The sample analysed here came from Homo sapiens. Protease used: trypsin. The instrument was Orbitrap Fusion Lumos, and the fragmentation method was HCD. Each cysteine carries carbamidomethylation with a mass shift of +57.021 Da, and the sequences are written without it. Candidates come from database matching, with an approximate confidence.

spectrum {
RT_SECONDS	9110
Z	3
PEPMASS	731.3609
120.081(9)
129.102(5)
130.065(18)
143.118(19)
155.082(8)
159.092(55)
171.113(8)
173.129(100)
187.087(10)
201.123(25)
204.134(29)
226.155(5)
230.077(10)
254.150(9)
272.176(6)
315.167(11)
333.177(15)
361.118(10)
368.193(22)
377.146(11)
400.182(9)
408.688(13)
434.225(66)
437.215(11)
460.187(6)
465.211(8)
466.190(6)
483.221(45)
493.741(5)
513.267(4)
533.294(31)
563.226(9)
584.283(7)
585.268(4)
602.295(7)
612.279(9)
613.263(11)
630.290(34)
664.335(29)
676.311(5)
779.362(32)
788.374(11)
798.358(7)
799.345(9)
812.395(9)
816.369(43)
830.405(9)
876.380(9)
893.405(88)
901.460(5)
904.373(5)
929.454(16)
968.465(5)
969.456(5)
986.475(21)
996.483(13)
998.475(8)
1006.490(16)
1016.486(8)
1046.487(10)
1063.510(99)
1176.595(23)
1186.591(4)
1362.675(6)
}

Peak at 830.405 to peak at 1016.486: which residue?
The two peaks differ by 186.081; this matches tryptophan (W), residue mass 186.079.

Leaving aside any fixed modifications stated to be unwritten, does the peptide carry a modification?
Nope.

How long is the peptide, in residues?
20 residues in total.

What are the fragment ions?
204.134	y2
333.177	y3
434.225	y4
533.294	y5
664.335	y6
779.362	y7
893.405	y8
1006.490	y9
1063.510	y10
1176.595	y11
1362.675	y12
996.483	y18^2
201.123	b2
830.405	b8
1016.486	b9
1186.591	b11
129.102	y1-18
315.167	y3-18
876.380	y8-17
1046.487	y10-17
812.395	b8-18
998.475	b9-18
173.129	a2
143.118	internal LG-28
155.082	internal PG
171.113	internal LG
230.077	internal ND
254.150	internal PGV
361.118	internal NDM
368.193	internal PGVN
377.146	internal NDF
400.182	internal GIND
460.187	internal NDMV
483.221	internal PGVND
563.226	internal NDFW
630.290	internal PGVNDF
120.081	imm F
159.092	imm W

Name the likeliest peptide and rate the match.
SLPGVNDFWLGINDMVTEGK (0.99)

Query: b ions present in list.
b2, b8, b9 and b11.

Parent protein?
C-type lectin domain family 3 member A (CLEC3A, O75596), residues 121 to 140.

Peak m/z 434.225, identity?
The annotation at m/z 434.225 is y4, which stands for the last 4 residues (TEGK), charge 1+.